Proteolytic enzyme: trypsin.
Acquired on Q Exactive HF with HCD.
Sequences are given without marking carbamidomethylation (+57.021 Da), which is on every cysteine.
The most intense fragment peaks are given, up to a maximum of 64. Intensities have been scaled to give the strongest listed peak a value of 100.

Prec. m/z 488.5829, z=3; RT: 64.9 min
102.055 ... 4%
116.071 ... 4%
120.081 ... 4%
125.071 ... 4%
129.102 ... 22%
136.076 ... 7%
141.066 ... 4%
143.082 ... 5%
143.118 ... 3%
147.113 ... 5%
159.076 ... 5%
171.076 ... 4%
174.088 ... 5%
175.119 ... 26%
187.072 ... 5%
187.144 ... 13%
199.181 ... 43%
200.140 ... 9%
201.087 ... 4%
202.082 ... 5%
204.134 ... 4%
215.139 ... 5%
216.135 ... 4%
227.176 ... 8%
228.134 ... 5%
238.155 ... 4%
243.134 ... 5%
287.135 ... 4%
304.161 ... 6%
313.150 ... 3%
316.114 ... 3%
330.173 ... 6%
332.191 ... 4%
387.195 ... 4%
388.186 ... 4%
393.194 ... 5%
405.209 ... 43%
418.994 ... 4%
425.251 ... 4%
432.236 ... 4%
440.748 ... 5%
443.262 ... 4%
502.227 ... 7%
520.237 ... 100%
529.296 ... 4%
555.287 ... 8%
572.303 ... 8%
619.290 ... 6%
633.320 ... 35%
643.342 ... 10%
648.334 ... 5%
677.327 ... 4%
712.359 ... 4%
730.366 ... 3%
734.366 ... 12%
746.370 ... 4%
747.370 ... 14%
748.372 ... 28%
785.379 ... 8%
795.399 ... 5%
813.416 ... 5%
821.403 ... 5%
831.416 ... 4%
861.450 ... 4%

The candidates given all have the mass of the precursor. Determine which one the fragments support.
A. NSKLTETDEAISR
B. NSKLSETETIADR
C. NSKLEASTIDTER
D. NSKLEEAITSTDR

Which one? C, NSKLEASTIDTER.

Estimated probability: 99%
Peak labels:
y1: 175.12
y2: 304.16
y3: 405.21
y4: 520.24
y5: 633.32
y6: 734.37
y7: 821.40
b2: 202.08
b3: 330.17
b4: 443.26
b5: 572.30
b6: 643.34
b7: 730.37
b8: 831.42
y2-NH3: 287.14
y3-H2O: 387.20
y3-NH3: 388.19
y4-H2O: 502.23
b3-NH3: 313.15
b4-H2O: 425.25
b7-H2O: 712.36
b8-H2O: 813.42
a2: 174.09
internal AS-H2O: 141.07
internal AS: 159.08
internal TI-CO: 187.14
internal EA: 201.09
internal TI: 215.14
internal SK: 216.14
internal LE: 243.13
E immonium: 102.06